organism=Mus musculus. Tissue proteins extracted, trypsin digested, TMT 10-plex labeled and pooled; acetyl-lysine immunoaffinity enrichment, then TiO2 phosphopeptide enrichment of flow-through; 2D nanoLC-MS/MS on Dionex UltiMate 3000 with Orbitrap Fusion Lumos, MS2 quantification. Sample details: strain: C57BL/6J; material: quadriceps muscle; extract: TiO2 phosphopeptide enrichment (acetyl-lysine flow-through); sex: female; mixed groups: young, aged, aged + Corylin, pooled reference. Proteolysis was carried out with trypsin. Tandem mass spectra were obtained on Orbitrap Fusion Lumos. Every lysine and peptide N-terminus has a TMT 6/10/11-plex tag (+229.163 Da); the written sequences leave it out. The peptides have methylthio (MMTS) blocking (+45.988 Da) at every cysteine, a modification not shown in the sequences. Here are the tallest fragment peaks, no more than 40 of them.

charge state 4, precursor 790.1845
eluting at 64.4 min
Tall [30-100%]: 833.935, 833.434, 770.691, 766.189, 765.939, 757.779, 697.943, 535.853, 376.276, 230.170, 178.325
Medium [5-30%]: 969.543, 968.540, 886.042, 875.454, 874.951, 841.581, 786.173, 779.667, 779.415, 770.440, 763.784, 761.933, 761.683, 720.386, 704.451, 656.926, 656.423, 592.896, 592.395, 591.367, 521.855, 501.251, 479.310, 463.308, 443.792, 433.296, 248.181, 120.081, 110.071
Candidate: LKGEALLQT(ph)PECEIKEEGK
Probability: 99%
Close rivals: -
Error: +3.2 ppm
Share of listed intensity explained: 46%
Protein match: Titin (Ttn, A2ASS6)
Organism: Mus musculus
Measured neutral mass: 3156.709 Da
Residues the ladder does not order: L1-E4, P10-E11, C12-E17
Fragment ions:
m/z 230.17: intact tag
m/z 376.28: y1
m/z 833.94: y10^2+i
m/z 833.43: y10^2
m/z 697.94: b9-H3PO4^2
m/z 535.85: b6^2
m/z 479.31: b5^2
m/z 592.90: b7^2+i
m/z 592.40: b7^2
m/z 875.45: y11-H3PO4^2+i
m/z 656.93: b8^2+i
m/z 433.30: y2
m/z 874.95: y11-H3PO4^2
m/z 656.42: b8^2
m/z 443.79: b4^2
m/z 720.39: y8^2